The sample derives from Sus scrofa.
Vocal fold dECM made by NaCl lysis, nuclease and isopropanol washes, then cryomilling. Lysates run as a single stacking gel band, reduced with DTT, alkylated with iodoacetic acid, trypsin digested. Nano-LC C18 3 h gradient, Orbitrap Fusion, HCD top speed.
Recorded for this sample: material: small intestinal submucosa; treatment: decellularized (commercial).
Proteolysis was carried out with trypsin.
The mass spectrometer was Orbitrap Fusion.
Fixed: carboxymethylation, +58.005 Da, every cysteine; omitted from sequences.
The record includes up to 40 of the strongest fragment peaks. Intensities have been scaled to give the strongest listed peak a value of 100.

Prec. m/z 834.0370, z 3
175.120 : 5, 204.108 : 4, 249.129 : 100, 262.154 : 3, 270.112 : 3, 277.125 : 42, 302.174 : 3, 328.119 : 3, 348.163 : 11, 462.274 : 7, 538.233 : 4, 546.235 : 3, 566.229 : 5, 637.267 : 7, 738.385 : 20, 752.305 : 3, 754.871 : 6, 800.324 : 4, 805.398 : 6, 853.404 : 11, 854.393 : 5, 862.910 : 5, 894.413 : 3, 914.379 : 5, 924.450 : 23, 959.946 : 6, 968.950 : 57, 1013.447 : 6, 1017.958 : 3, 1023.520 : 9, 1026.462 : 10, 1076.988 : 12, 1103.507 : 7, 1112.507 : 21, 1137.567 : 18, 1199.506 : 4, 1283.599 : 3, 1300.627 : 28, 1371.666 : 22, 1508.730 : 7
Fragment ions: no assignments
Candidates, best first: unassigned